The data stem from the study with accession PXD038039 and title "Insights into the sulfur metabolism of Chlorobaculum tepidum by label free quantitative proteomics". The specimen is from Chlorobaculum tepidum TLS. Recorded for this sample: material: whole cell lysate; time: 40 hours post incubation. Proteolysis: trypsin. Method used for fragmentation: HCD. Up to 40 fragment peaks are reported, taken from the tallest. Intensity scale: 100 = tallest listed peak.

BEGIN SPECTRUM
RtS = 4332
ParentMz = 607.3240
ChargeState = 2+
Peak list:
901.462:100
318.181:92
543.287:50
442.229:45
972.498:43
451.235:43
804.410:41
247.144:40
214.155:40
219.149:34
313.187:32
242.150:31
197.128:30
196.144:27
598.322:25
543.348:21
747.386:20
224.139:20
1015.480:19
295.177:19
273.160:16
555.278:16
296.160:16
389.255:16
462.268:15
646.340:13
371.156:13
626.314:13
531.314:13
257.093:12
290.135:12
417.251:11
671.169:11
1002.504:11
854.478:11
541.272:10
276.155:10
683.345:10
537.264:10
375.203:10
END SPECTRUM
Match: QLAPGTDLAAEK
ID confidence: very strong, 99%
Molecular formula: C52H88N14O19; Monoisotopic mass: 1212.6350 Da; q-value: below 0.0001; Protein match: Peptidyl-prolyl cis-trans isomerase, PpiC-type (CT0203, Q8KFW7); Neutral mass: 1212.633 Da; Stretches of unproven order: Q1-L2, L8-A10, E11-K12
Explained peaks: 276.155: y2 +EK, 531.314: y5 +LAA, 646.340: y6 +D, 747.386: y7 +T, 804.410: y8 +G, 901.462: y9 +P, 451.235: y9++, 972.498: y10 +A, 242.150: b2 +QL, 313.187: b3 +A, 442.229: y9-H2O++, 224.139: b2-H2O, 295.177: b3-H2O, 296.160: b3-NH3, 214.155: a2, 598.322: precursor-H2O++, 371.156: PGTD internal, 555.278: PGTDLA internal